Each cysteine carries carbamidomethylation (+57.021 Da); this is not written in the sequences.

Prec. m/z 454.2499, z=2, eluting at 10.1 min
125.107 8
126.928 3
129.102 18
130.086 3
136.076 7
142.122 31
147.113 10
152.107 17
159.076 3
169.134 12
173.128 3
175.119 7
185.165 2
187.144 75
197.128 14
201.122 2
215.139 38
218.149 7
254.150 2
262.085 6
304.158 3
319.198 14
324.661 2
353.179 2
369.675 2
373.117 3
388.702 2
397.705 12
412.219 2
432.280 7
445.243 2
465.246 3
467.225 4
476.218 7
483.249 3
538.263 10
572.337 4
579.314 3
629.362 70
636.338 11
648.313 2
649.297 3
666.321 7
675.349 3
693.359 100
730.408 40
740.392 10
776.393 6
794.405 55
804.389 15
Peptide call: LTGGM(ox)LTAK [99%]
Monoisotopic mass: 906.4845 Da; Mass error: +0.9 ppm; Share of listed intensity explained: 77%; Bonds covered: 8 of 8; Residues whose order the peaks leave open: none
Fragment matches: 147.113 (y1), 218.149 (y2), 319.198 (y3), 432.280 (y4), 579.314 (y5), 636.338 (y6), 693.359 (y7), 794.405 (y8), 397.705 (y8(2+)), 215.139 (b2), 476.218 (b5), 129.102 (y1-H2O), 130.086 (y1-NH3), 201.122 (y2-NH3), 572.337 (y6-CH4SO), 629.362 (y7-CH4SO), 675.349 (y7-H2O), 730.408 (y8-CH4SO), 776.393 (y8-H2O), 388.702 (y8-H2O(2+)), 197.128 (b2-H2O), 254.150 (b3-H2O), 412.219 (b5-CH4SO), 187.144 (a2), 445.243 (precursor-H2O(2+)), 159.076 (int. TG), 262.085 (int. GGM(ox))

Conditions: enzyme=trypsin. The peptide ions were fragmented by HCD.